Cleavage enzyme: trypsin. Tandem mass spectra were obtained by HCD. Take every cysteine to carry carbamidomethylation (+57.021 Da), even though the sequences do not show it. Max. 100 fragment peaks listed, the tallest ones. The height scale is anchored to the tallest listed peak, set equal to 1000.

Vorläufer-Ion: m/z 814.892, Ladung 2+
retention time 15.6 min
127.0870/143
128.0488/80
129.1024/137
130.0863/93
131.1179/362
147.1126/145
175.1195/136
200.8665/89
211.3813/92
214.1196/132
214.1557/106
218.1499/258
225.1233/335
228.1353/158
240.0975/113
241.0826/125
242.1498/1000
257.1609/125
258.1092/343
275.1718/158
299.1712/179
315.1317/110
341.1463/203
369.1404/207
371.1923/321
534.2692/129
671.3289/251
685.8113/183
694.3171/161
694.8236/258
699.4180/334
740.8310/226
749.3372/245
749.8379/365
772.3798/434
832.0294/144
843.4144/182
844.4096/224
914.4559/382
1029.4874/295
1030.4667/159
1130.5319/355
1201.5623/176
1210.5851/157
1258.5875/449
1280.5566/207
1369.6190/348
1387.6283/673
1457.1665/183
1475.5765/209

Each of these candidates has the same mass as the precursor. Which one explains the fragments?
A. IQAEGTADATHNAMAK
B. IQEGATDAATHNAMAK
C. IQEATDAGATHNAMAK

Answer: B

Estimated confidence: secure
Ion assignments: 129.1024 (y1-H2O+), 130.0863 (y1-NH3+), 147.1126 (y1+), 214.1557 (a2+), 218.1499 (y2+), 225.1233 (b2-NH3+), 240.0975 (int(QE-H2O)), 242.1498 (b2+), 258.1092 (int(QE)), 315.1317 (int(QEG)), 371.1923 (b3+), 534.2692 (y5+), 671.3289 (y6+), 694.3171 (y14++), 694.8236 (y14++ isotope), 749.3372 (y15-H2O++), 749.8379 (y15-NH3++), 772.3798 (y7+), 843.4144 (y8+), 914.4559 (y9+), 1029.4874 (y10+), 1130.5319 (y11+), 1201.5623 (y12+), 1258.5875 (y13+), 1369.6190 (y14-H2O+), 1387.6283 (y14+)